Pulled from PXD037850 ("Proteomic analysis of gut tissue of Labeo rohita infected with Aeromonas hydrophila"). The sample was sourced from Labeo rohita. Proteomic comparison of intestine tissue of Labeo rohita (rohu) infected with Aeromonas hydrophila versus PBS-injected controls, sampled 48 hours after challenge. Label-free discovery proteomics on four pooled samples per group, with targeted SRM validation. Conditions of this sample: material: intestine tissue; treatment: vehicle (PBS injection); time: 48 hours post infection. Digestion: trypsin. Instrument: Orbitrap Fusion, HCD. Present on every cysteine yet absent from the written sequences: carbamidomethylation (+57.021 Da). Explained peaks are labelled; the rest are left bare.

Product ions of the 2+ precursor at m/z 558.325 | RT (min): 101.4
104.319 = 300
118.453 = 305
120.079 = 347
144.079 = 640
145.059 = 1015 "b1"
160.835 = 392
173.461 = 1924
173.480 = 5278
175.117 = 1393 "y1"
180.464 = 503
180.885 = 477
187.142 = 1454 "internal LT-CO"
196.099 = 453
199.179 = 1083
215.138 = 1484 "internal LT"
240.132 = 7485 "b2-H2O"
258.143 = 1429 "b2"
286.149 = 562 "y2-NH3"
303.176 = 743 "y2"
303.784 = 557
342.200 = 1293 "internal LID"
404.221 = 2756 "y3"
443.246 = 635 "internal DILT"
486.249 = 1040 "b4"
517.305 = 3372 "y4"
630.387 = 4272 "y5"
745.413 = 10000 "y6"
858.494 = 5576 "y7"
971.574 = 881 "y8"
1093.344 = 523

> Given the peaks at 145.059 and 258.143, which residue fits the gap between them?
The gap equals 113.084 and corresponds to leucine or isoleucine (L/I), which has a residue mass of 113.084.

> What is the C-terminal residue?
Arginine, R.

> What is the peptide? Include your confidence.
{"[Carbamyl]-TLIDILTQR": "90%"}

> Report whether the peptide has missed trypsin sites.
The peptide contains none.

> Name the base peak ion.
Ion y6 is the peak at m/z 745.413: the last 6 residues (DILTQR), charge 1+.